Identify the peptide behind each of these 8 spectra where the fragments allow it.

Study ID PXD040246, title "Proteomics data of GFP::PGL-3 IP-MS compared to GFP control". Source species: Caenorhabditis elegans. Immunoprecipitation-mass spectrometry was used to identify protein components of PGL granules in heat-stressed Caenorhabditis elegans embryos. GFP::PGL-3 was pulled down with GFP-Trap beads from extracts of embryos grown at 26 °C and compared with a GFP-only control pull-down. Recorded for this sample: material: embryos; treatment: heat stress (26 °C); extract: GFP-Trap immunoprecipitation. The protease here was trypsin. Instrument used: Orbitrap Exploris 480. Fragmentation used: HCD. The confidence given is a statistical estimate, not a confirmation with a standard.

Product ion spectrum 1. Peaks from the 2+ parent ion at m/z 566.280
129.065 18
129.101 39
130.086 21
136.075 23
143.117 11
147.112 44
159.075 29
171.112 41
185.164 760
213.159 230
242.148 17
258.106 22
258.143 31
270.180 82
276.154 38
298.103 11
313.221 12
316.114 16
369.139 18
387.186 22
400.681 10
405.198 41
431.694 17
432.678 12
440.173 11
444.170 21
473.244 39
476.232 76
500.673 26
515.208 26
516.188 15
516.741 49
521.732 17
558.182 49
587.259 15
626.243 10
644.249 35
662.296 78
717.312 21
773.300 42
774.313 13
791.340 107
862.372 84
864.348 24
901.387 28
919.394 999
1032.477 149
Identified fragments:
ion	m/z
y(1) +K	147.112
y(2) +E	276.154
y(3) +E	405.198
y(4) +A	476.232
y(5) +E(+57.02)	662.296
y(6) +E	791.340
y(7) +A	862.372
y(7)(2+)	431.694
y(8) +G	919.394
y(9) +L	1032.477
y(9)(2+)	516.741
b(2) +VL	213.159
b(3) +G	270.180
y(1)-H2O	129.101
y(1)-NH3	130.086
y(2)-H2O	258.143
y(3)-H2O	387.186
y(6)-NH3	774.313
y(8)-H2O	901.387
a(2)	185.164
internal GA	129.065
internal LG-CO	143.117
internal LG	171.112
internal LGA	242.148
internal E(+57.02)A	258.106
internal EE(+57.02)-H2O	298.103
internal EE(+57.02)	316.114
internal GAEE(+57.02)	444.170
internal EE(+57.02)AE	516.188
Ranked matches: {"VLGAEE(+57.02)AEEK": "likely, 70%", "VLGAE(+57.02)EAEEK": "unlikely, 5%"}
These differ only in where the modification sits.

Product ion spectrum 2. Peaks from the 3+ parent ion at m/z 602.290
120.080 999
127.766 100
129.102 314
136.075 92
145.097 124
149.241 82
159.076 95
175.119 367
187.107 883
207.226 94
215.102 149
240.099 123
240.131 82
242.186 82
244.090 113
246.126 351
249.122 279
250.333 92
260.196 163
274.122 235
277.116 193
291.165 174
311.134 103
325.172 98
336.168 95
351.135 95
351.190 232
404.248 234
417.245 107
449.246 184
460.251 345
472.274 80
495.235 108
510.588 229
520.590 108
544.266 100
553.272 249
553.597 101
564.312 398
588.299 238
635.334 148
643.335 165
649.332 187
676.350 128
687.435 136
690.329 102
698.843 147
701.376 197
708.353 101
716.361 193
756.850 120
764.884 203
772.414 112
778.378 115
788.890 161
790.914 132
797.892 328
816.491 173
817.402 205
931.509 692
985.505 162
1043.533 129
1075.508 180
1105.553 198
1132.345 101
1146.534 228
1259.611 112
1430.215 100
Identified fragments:
ion	m/z
y(1) +R	175.119
y(3) +LE	417.245
y(4) +F	564.312
y(5) +H	701.376
y(5)(2+)	351.190
y(6) +A	772.414
y(9) +N(+0.98)GV	1043.533
y(11)(2+) +KN	643.335
y(13)(2+) +NE	764.884
y(14)(3+) +E	553.272
b(2) +FE	277.116
y(12)-H2O(2+)	698.843
a(2)	249.122
imm(F)	120.080
Ranked matches: {"FENEKNN(+0.98)GVAHFLER": "probable, 90%"}
PTMs: deamidation on N7; Formula: C79H117N23O26; Backbone bonds with an ion: 9 of 14; Protein's organism: Caenorhabditis elegans

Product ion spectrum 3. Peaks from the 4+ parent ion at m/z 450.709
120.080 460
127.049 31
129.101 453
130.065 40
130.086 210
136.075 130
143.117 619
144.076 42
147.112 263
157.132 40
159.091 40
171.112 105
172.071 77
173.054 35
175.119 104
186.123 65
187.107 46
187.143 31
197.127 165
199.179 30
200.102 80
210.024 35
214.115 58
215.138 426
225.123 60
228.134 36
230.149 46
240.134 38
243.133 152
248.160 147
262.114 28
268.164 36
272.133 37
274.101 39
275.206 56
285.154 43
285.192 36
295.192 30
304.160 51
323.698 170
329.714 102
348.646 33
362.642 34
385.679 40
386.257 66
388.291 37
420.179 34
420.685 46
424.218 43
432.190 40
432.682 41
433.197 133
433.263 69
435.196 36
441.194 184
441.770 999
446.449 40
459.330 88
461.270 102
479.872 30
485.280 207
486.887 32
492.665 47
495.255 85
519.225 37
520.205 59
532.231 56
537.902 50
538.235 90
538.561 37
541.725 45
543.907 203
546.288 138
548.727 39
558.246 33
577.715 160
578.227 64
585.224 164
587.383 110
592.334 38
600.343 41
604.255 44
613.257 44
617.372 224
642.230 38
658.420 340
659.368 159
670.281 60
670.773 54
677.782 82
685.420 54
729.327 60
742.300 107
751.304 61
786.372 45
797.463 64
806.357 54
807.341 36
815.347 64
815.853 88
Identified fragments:
ion	m/z
y(1) +K	147.112
y(2) +T	248.160
y(4) +NV	461.270
y(5)(2+) +K	295.192
y(5)(3+)	197.127
y(6)(2+) +G	323.698
y(12)(2+)	729.327
y(14)(2+) +GD	815.347
y(14)(3+)	543.907
b(2) +AV	171.112
b(3) +G	228.134
b(12)(2+)	670.281
y(1)-H2O	129.101
y(1)-NH3	130.086
y(2)-H2O	230.149
y(10)-H2O(2+)	613.257
y(14)-H2O(2+)	806.357
a(2)	143.117
prec-NH3(4+)	446.449
internal GDT	274.101
imm(W)	159.091
y(14)(2+)+i	815.853
Ranked matches: {"AVGDTIEWEDGKNVTK and a calcium ion in place of two protons (+37.947 Da), position not fixed by the fragments": "probable, 90%"}
Protein's organism: Caenorhabditis elegans

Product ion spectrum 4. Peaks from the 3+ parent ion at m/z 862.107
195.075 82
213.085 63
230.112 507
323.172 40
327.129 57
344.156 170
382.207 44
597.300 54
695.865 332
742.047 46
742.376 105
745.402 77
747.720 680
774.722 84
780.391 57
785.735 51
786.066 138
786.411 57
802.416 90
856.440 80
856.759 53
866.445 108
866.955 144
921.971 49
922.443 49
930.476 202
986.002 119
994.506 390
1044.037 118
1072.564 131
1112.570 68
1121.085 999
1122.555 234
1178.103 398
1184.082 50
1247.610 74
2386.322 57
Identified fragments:
ion	m/z
y(11)(2+)	695.865
y(12)(2+) +V	745.402
y(13)(2+) +N	802.416
y(14)(2+) +Q	866.445
y(15)(2+) +Q	930.476
y(16)(2+) +Q	994.506
y(17)(2+) +V	1044.037
y(18)(2+) +G	1072.564
y(19)(2+) +P	1121.085
y(19)(3+)	747.720
y(20)(2+) +N	1178.103
y(20)(3+)	785.735
b(2) +TQ	230.112
b(3) +N	344.156
b(6) +PGV	597.300
y(15)-NH3(2+)	921.971
y(16)-NH3(2+)	986.002
y(19)-NH3(2+)	1112.570
b(2)-NH3	213.085
b(3)-NH3	327.129
prec-NH3(3+)	856.440
internal PPQ	323.172
internal PGVQ	382.207
y(20)(3+)+i	786.066
Ranked matches: {"TQNPGVQQQNVPRPPQQQQQQR": "probable, 90%"}
PTMs: none; Formula: C106H174N40O36; Backbone bonds with an ion: 10 of 21

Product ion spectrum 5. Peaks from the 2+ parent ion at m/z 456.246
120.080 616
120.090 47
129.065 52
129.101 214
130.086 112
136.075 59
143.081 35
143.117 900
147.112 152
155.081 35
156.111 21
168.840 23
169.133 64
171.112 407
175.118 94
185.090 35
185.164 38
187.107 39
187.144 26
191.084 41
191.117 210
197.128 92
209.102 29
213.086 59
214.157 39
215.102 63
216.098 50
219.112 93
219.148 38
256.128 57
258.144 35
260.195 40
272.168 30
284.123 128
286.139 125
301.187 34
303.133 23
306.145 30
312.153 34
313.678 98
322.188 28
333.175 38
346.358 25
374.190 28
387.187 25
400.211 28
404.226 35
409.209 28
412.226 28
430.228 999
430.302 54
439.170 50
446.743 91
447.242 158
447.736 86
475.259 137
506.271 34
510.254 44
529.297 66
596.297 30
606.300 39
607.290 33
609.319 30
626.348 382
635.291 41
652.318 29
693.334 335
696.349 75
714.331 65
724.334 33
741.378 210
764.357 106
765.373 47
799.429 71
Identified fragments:
ion	m/z
y(1) +K	147.112
y(2) +E(+57.02)	333.175
y(3) +P	430.228
y(4) +V	529.297
y(5) +P	626.348
y(5)(2+)	313.678
y(6) +D	741.378
b(2) +AV	171.112
b(3) +D	286.139
b(7)	765.373
y(1)-H2O	129.101
y(1)-NH3	130.086
y(5)-NH3	609.319
a(2)	143.117
a(3)	258.144
prec-H2O(2+)	447.242
internal PV-CO	169.133
internal DP-CO	185.090
internal VD-CO	187.107
internal PV	197.128
internal DP	213.086
internal VD	215.102
internal PE(+57.02)-CO	256.128
internal PE(+57.02)	284.123
internal VDP	312.153
internal DPVP	409.209
Ranked matches: {"AVDPVPE(+57.02)K": "probable, 90%"}
PTMs: carbamidomethylation on E7; Formula: C40H66N10O14; Backbone bonds with an ion: 6 of 7; Protein's organism: Caenorhabditis elegans

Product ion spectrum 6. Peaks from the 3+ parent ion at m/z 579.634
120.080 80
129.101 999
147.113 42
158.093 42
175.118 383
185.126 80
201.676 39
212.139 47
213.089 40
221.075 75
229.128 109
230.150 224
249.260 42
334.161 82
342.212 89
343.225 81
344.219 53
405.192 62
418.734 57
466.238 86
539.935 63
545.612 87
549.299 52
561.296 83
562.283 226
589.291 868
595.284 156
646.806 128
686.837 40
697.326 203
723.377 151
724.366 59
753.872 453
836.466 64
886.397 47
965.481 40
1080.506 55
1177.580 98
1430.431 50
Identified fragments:
ion	m/z
y(1) +R	175.118
y(3) +YQ	466.238
y(4) +E	595.284
y(5) +K	723.377
y(6) +L	836.466
y(6)(2+)	418.734
y(9) +PDE	1177.580
y(9)(2+)	589.291
y(10)(2+) +D	646.806
y(11)(2+) +T	697.326
y(12)(2+) +I	753.872
y(13)(3+) +K	545.612
b(2) +TK	230.150
y(1)-NH3	158.093
b(2)-H2O	212.139
Ranked matches: {"TKITDPDELKEYQR at M+1": "confident, 99%"}
PTMs: none; Formula: C75H122N20O27; Backbone bonds with an ion: 10 of 13; Protein's organism: Caenorhabditis elegans

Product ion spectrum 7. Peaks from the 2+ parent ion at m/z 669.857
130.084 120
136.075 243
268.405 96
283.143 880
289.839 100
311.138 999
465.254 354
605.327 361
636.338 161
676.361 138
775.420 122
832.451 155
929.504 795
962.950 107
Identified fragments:
ion	m/z
y(5)	605.327
y(6) +A	676.361
y(7) +V	775.420
y(8) +G	832.451
y(9) +P	929.504
y(9)(2+)	465.254
b(2) +FY	311.138
y(1)-NH3	130.084
a(2)	283.143
imm(Y)	136.075
Ranked matches: {"FYVPGVAPVDFK": "confident, 99%"}
PTMs: none; Formula: C67H95N13O16; Backbone bonds with an ion: 6 of 11; Protein's organism: Caenorhabditis elegans

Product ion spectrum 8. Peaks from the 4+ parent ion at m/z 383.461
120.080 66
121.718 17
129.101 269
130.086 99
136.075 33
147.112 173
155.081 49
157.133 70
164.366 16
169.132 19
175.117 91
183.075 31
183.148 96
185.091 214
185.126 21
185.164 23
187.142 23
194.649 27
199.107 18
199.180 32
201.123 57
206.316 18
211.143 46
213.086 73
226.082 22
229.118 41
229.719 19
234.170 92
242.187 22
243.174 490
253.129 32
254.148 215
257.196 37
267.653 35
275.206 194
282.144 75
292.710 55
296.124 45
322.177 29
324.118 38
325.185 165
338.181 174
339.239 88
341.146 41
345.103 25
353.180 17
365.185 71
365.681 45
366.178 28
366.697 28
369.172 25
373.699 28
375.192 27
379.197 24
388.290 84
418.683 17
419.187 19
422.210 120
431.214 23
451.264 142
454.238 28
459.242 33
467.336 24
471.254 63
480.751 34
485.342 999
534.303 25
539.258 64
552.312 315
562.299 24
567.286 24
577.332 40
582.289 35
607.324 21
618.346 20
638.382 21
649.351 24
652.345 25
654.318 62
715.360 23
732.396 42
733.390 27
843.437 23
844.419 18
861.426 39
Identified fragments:
ion	m/z
y(1) +K	147.112
y(2) +K	275.206
y(3) +L	388.290
y(3)(2+)	194.649
y(5) +DD	618.346
y(6)(2+) +N	366.697
y(7) +E	861.426
y(7)(2+)	431.214
y(8)(2+) +V	480.751
b(4)	471.254
y(1)-H2O	129.101
y(1)-NH3	130.086
y(2)-H2O	257.196
y(6)-NH3	715.360
y(7)-H2O(2+)	422.210
b(3)-NH3	341.146
b(5)-H2O	552.312
internal NDD	345.103
Ranked matches: {"NDKLVVENDDLKK at M+1": "confident, 99%"}
PTMs: none; Formula: C65H112N18O24; Backbone bonds with an ion: 8 of 12; Protein's organism: Caenorhabditis elegans